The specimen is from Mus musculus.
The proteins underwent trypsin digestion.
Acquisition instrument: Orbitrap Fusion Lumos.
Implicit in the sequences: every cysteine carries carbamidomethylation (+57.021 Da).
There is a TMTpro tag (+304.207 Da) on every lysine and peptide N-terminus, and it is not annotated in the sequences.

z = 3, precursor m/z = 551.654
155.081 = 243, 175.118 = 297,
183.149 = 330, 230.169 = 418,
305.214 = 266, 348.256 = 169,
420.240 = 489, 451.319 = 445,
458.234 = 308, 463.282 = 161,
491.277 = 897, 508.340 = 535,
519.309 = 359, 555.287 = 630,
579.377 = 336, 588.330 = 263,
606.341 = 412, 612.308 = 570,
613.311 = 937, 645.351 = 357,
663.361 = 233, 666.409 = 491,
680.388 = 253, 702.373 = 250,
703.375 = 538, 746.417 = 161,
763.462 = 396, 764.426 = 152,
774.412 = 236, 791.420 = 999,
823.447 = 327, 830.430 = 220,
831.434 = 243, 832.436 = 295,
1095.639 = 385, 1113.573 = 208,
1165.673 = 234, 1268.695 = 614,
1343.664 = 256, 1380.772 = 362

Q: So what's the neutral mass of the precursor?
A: 1651.940 Da. Working: subtract the proton mass 1.00728 from the m/z, then multiply by 3.

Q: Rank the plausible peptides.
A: DVSGQVPSAGK - 99%

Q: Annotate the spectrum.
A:
- 305.214: tag ion
- 420.240: b1
- 451.319: y1
- 508.340: y2
- 519.309: b2
- 579.377: y3
- 588.330: b3-H2O
- 606.341: b3
- 645.351: b4-H2O
- 663.361: b4
- 666.409: y4
- 763.462: y5
- 791.420: b5
Likely also present: GEPGGAGPIGPPGER (3+, m/z 551.30): y1 175.118, y4 458.234, b2 491.277, y5 555.287, y6 612.308, b5 702.373, b7 830.430